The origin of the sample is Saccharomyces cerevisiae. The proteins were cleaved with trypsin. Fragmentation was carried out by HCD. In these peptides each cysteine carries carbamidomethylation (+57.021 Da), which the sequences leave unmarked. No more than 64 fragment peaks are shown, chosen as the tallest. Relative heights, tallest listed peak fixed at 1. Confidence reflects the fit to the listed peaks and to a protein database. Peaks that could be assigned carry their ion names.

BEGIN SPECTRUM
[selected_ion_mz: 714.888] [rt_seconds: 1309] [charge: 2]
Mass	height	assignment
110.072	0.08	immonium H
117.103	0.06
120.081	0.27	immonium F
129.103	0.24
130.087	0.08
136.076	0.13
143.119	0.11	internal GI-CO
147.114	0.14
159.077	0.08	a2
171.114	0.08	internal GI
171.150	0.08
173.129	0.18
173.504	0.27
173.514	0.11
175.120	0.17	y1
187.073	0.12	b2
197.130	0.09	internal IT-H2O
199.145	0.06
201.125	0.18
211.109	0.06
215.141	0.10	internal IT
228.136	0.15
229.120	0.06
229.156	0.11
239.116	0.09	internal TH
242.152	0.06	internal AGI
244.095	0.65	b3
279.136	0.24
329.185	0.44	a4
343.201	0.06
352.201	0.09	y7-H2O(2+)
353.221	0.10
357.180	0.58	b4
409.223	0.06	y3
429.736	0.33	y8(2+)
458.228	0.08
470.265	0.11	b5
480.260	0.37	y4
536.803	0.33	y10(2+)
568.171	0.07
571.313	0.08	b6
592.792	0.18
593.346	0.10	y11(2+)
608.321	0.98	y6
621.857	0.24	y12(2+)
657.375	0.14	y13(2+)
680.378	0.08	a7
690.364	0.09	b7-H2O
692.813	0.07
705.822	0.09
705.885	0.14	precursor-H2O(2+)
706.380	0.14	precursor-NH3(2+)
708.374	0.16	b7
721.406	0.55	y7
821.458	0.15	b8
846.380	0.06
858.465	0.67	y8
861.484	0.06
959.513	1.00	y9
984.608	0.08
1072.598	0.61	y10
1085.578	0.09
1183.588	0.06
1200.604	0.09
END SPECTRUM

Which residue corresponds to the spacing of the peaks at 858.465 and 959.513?
Gap 101.048: threonine (T), residue mass 101.048.

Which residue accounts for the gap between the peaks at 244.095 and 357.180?
Observed 113.085, residue mass 113.084, matched to leucine or isoleucine (L/I).

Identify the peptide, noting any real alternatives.
DAGIITHIGAAFSR
Estimated probability: 0.99

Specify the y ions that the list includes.
y1, y3, y4, y6, y7, y8, y9, y10, y11, y12 and y13.

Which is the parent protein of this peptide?
Sulfite reductase [NADPH] flavoprotein component (MET10, P39692), residues 941 to 954.

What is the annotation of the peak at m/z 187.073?
That peak, m/z 187.073, is b2: the first 2 residues (DA), charge 1+.